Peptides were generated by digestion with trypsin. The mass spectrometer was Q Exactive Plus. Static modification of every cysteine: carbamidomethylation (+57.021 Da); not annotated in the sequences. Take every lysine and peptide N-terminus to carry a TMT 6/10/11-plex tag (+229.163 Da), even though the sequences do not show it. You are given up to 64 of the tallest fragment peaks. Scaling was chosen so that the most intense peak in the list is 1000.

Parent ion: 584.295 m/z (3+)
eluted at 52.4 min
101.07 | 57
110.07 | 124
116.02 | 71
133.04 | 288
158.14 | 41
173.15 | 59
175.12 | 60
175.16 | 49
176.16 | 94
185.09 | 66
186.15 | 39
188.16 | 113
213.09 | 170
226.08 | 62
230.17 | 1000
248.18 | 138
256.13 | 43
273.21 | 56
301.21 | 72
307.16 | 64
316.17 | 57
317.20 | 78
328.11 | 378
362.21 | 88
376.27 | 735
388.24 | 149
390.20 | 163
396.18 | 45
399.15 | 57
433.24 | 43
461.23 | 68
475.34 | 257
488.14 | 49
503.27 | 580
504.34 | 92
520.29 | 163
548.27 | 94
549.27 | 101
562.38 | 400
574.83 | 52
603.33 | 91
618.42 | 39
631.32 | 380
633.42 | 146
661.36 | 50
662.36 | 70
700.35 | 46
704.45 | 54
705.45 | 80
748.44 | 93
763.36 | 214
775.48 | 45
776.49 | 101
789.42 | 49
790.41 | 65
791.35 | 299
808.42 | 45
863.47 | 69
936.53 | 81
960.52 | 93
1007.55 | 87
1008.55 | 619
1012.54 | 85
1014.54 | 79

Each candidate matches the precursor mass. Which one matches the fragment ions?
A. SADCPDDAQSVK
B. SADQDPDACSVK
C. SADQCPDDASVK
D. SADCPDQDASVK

Choose C, SADQCPDDASVK. The b and y ion matches total 6 for A, 7 for B, 12 for C and 8 for D.

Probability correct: 99%
Fragment assignments:
| m/z | ion |
|---|---|
| 101.07 | Q immonium |
| 133.04 | C(cam) immonium |
| 230.17 | whole tag |
| 317.20 | b1 |
| 328.11 | int. PDD |
| 376.27 | y1 |
| 388.24 | b2 |
| 399.15 | int. PDDA |
| 475.34 | y2 |
| 488.14 | int. CPDD |
| 503.27 | b3 |
| 562.38 | y3 |
| 603.33 | a4 |
| 631.32 | b4 |
| 633.42 | y4 |
| 748.44 | y5 |
| 763.36 | a5 |
| 791.35 | b5 |
| 863.47 | y6 |
| 960.52 | y7 |